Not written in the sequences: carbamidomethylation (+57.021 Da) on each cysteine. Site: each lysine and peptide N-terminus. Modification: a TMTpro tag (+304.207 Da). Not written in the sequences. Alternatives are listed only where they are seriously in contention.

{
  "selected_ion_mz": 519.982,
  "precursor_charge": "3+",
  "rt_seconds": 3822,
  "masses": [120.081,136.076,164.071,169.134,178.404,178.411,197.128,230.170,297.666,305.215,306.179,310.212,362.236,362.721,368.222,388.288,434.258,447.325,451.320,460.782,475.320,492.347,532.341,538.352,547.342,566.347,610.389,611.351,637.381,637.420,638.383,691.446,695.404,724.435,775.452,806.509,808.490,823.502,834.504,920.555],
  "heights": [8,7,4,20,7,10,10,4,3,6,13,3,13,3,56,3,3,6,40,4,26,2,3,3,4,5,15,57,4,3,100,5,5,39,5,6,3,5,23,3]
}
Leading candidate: not identified

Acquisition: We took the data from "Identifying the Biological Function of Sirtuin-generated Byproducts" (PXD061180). The sample is from Homo sapiens. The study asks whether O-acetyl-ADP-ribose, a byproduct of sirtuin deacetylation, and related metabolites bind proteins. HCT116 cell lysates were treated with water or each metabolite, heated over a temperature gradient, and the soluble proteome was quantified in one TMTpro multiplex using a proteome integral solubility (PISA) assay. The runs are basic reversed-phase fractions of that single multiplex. The protein sample was treated with trypsin for digestion. Measured on Orbitrap Fusion Lumos (HCD).